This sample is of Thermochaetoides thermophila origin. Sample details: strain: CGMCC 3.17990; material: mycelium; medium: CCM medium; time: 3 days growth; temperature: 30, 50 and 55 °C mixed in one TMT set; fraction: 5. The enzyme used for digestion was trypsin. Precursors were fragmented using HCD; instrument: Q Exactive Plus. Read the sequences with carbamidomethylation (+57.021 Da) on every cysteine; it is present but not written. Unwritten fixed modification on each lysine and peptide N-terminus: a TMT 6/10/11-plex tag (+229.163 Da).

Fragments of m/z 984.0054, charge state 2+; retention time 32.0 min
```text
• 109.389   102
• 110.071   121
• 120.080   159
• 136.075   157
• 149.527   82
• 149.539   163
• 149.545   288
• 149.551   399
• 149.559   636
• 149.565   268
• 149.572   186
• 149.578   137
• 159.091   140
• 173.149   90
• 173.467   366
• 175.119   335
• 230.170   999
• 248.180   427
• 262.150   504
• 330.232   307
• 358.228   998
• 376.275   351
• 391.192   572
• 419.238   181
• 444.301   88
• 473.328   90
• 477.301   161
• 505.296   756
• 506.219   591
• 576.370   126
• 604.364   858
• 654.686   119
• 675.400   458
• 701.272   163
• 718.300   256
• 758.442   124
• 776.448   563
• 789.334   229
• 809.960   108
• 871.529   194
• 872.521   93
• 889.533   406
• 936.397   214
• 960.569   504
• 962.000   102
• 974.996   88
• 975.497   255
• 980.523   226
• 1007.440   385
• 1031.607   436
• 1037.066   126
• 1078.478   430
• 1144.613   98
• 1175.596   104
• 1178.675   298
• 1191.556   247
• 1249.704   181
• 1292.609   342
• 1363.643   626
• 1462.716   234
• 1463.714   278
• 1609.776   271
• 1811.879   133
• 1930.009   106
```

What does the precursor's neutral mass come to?
Applying (m/z − 1.00728) × 2 yields 1965.996 Da.

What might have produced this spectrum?
QFVATLAAFAPDDESR
Chance of being right: 99%

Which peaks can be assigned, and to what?
120.080: imm. F | 175.119: y1 | 230.170: cleaved tag | 262.150: y2 | 330.232: a1 | 358.228: b1 | 391.192: y3 | 477.301: a2 | 505.296: b2 | 506.219: y4 | 576.370: a3 | 604.364: b3 | 675.400: b4 | 701.272: y6-17 | 718.300: y6 | 758.442: b5-18 | 776.448: b5 | 789.334: y7 | 871.529: b6-18 | 889.533: b6 | 936.397: y8 | 960.569: b7 | 974.996: parent-18^2 | 975.497: parent-17^2 | 1007.440: y9 | 1031.607: b8 | 1078.478: y10 | 1178.675: b9 | 1191.556: y11 | 1249.704: b10 | 1292.609: y12 | 1363.643: y13 | 1462.716: y14 | 1463.714: y14+i | 1609.776: y15

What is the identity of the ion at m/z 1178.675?
m/z 1178.675 is assigned as b9, that is, the first 9 residues (QFVATLAAF), charge 1+.